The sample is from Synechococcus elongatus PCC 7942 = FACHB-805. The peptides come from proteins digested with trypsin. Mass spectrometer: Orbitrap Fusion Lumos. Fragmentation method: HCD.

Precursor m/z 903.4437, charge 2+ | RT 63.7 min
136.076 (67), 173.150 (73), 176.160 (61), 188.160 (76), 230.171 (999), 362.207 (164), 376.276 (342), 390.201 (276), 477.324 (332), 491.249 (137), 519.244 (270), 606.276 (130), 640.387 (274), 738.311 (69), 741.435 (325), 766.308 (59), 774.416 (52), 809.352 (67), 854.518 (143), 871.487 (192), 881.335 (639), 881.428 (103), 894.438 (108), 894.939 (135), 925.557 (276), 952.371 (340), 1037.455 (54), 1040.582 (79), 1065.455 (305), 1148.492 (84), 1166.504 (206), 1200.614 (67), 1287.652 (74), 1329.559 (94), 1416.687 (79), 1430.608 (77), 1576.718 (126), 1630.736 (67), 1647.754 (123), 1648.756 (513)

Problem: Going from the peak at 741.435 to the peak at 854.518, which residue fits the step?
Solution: Gap: 113.083 | Match: leucine or isoleucine (L/I) | Residue mass: 113.084

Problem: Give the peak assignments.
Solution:
| m/z | ion |
|---|---|
| 136.076 | immonium Y |
| 230.171 | intact tag |
| 362.207 | a1 |
| 376.276 | y1 |
| 390.201 | b1 |
| 477.324 | y2 |
| 491.249 | a2 |
| 519.244 | b2 |
| 606.276 | b3 |
| 640.387 | y3 |
| 738.311 | a4 |
| 741.435 | y4 |
| 766.308 | b4 |
| 854.518 | y5 |
| 881.335 | b5 |
| 894.438 | prec-H2O++ |
| 894.939 | prec-NH3++ |
| 925.557 | y6 |
| 952.371 | b6 |
| 1037.455 | a7 |
| 1040.582 | y7 |
| 1065.455 | b7 |
| 1148.492 | b8-H2O |
| 1166.504 | b8 |
| 1200.614 | y8 |
| 1287.652 | y9 |
| 1329.559 | b9 |
| 1416.687 | y10 |
| 1430.608 | b10 |

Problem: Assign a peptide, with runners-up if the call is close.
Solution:
1. [TMT6plex]-C[Carbamidomethyl]ESC[Carbamidomethyl]DALTYTK[TMT6plex] [0.99]

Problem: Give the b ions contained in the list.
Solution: b1, b2, b3, b4, b5, b6, b7, b8, b9 and b10.

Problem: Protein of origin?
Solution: Acetyl-coenzyme A carboxylase carboxyl transferase subunit beta (accD, Q54776), residues 33 to 43.